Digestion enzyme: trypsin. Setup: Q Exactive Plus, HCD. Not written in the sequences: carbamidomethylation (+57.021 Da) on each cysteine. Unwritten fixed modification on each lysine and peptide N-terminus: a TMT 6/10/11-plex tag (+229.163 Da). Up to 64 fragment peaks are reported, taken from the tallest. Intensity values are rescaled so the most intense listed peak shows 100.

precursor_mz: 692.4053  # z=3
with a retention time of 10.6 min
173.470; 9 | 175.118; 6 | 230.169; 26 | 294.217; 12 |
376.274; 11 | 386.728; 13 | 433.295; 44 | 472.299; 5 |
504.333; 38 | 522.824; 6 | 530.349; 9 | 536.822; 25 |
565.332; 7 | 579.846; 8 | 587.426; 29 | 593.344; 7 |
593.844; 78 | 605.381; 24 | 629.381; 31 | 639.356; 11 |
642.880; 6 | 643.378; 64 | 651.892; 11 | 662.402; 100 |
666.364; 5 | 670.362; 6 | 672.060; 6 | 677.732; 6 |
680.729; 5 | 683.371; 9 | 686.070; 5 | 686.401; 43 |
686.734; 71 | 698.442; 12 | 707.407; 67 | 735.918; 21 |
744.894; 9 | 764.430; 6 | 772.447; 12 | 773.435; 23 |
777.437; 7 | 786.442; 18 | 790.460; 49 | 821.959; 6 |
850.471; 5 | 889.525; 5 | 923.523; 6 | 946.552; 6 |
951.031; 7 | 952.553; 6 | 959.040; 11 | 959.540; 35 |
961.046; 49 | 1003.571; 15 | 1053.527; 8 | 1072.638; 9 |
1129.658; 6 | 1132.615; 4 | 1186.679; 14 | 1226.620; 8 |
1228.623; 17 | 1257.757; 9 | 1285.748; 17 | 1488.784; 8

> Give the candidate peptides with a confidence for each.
{"KPTGTEGGVQGTAGK": "99%"}

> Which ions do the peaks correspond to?
  230.169 whole tag
  294.217 b1(2+)
  376.274 y1
  386.728 y6-H2O(2+)
  433.295 y2
  472.299 b5(2+)
  504.333 y3
  536.822 b6(2+)
  565.332 b7(2+)
  587.426 b1
  593.844 b8(2+)
  605.381 y4
  643.378 b9(2+)
  662.402 y5
  686.401 prec-H2O(3+)
  686.734 prec-NH3(3+)
  707.407 b10(2+)
  735.918 b11(2+)
  744.894 y14(2+)
  772.447 y6-H2O
  773.435 y6-NH3
  777.437 b12-H2O(2+)
  786.442 b12(2+)
  790.460 y6
  821.959 b13(2+)
  850.471 b14(2+)
  889.525 y7
  946.552 y8
  1003.571 y9
  1072.638 b6
  1129.658 b7
  1132.615 y10
  1186.679 b8
  1257.757 a9
  1285.748 b9
  1488.784 y14

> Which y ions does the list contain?
y1, y2, y3, y4, y5, y6, y7, y8, y9, y10 and y14.

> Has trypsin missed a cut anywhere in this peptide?
Missed sites: 0.